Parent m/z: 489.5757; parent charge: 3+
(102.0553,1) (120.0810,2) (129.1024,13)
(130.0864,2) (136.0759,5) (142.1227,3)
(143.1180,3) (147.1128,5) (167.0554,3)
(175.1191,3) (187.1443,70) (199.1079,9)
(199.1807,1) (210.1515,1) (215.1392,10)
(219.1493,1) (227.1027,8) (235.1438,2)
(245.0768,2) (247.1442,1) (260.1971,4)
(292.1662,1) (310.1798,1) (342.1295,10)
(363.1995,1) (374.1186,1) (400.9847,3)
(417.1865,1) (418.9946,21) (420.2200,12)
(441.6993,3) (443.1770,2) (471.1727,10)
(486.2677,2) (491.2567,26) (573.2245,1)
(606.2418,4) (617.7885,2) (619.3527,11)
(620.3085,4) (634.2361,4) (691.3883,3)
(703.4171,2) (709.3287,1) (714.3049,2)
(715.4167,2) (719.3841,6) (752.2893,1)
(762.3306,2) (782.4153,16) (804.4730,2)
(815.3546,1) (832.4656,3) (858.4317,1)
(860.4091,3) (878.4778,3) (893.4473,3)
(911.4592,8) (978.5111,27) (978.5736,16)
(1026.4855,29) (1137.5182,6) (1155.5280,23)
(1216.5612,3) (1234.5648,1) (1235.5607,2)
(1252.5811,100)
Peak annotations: 175.1191 y(1)+ +R; 363.1995 y(3)+ +TS; 420.2200 y(4)+ +G; 491.2567 y(5)+ +A; 619.3527 y(6)+ +K; 310.1798 y(6)++; 782.4153 y(7)+ +Y; 911.4592 y(8)+ +E; 1026.4855 y(9)+ +D; 1155.5280 y(10)+ +E; 1252.5811 y(11)+ +P; 215.1392 b(2)+ +TI; 893.4473 y(8)-H2O+; 1137.5182 y(10)-H2O+; 1234.5648 y(11)-H2O+; 1235.5607 y(11)-NH3+; 617.7885 y(11)-H2O++; 187.1443 a(2)+; 199.1079 int(PE-CO); 227.1027 int(PE); 245.0768 int(ED); 292.1662 int(YK); 342.1295 int(PED); 374.1186 int(EDE); 471.1727 int(PEDE); 634.2361 int(PEDEY); 762.3306 int(PEDEYK); 102.0553 Imm-E; 136.0759 Imm-Y
Proposed peptide: TIPEDEYKAGTSR
How sure: 99%
Runners-up: none
Theoretical neutral mass: 1465.7049 Da
Bonds covered: 10 of 12
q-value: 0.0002

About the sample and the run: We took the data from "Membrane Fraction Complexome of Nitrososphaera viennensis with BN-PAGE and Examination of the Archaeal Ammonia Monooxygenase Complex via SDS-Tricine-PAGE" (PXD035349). Organism(s): Nitrososphaera viennensis EN76. Experimental condition: strain: EN76; material: membrane fraction; medium: freshwater medium with ammonium chloride and pyruvate; setting: continuous bioreactor culture; extract: n-dodecyl-beta-D-maltoside solubilised membrane proteins, gel bands. The proteins underwent trypsin digestion. Instrument for these spectra: Q Exactive HF. Peaks come from MaxQuant's processed lists, in which most multiply charged fragments are given as 1+.